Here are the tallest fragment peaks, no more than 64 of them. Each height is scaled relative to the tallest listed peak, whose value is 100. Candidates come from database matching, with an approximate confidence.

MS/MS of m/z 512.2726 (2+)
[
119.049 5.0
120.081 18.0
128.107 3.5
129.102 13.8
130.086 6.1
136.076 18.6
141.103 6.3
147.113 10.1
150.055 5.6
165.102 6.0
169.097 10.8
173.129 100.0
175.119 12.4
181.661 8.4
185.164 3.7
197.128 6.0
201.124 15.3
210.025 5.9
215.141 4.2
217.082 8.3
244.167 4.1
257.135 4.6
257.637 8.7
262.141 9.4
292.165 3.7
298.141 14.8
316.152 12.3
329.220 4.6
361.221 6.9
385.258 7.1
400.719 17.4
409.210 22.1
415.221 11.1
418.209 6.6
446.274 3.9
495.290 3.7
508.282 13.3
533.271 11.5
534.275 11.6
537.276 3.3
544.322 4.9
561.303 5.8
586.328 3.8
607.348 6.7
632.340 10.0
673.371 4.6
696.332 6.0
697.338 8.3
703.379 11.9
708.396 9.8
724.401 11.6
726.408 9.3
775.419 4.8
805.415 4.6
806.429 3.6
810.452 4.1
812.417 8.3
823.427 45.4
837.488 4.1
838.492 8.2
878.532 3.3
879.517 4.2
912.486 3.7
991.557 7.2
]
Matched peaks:
m/z 147.113: y1
m/z 262.141: y2
m/z 409.210: y3
m/z 508.282: y4
m/z 607.348: y5
m/z 708.396: y6
m/z 823.427: y7
m/z 201.124: b2
m/z 316.152: b3
m/z 129.102: y1-H2O
m/z 130.086: y1-NH3
m/z 805.415: y7-H2O
m/z 298.141: b3-H2O
m/z 173.129: a2
m/z 217.082: int(DT)
m/z 415.221: int(DTVV)
m/z 120.081: imm(F)
Peptide call: SIDTVVFDK 99%
Modified residues: none
Error: +2.2 ppm
Intensity explained: 50%
Source protein: Cation-transporting P-type ATPase B (ctpB, P9WPT9)
Species: Mycobacterium tuberculosis
Measured neutral mass: 1022.531 Da
Order not fixed by the main ion series: S1-I2

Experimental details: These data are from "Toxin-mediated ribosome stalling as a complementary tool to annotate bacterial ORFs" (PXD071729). Sampled organism(s): Mycobacterium tuberculosis H37Rv. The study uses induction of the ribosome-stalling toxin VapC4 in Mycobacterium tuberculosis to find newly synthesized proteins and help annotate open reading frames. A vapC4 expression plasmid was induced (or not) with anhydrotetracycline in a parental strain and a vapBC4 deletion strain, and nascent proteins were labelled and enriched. Protease for the digest: trypsin. The mass spectrometer was Orbitrap Eclipse.